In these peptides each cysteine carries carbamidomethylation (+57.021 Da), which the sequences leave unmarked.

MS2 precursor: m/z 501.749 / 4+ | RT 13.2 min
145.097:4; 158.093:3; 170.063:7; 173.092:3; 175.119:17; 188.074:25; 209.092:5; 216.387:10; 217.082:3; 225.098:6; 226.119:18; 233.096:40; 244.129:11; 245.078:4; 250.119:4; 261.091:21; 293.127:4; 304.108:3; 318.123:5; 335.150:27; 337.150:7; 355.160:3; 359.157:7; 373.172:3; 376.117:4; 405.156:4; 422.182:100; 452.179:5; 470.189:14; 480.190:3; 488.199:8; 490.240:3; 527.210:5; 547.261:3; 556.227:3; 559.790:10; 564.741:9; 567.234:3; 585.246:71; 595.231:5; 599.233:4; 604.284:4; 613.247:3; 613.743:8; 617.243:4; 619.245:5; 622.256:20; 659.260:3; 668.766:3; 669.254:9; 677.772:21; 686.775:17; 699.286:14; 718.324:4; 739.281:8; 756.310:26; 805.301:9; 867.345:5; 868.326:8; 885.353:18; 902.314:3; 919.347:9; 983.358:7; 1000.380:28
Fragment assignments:
y1-NH3+: 158.093
y1+: 175.119
y6+: 490.240
y7+: 547.261
b11++: 559.790
y8+: 604.284
y10+: 718.324
Interpretation: RAEPPGREAPGPAGGGGGGGGSR (0.90)
Modifications: none
Molecular formula: C80H130N32O29
Matched intensity: 6%
Measured neutral mass: 2002.967 Da
Order not fixed by the main ion series: R1-G11, P12-A13, G18-S22
Apparently also in the isolation window: MEDKDEGNYSCR/3 at m/z 501.87, with b2+ 261.091, y2+ 335.150, b3+ 376.117, y3+ 422.182, y4+ 585.246, b5+ 619.245, y5+ 699.286, y6+ 756.310, b7+ 805.301, y7+ 885.353, b8+ 919.347, y8+ 1000.380

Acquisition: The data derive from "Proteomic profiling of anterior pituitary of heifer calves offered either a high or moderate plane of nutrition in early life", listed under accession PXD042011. In terms of species, the sample is from Bos taurus. Sample conditions: material: anterior pituitary; time: 21 weeks of age. Proteolysis was carried out with trypsin. MS/MS on Q Exactive HF, fragmentation by HCD.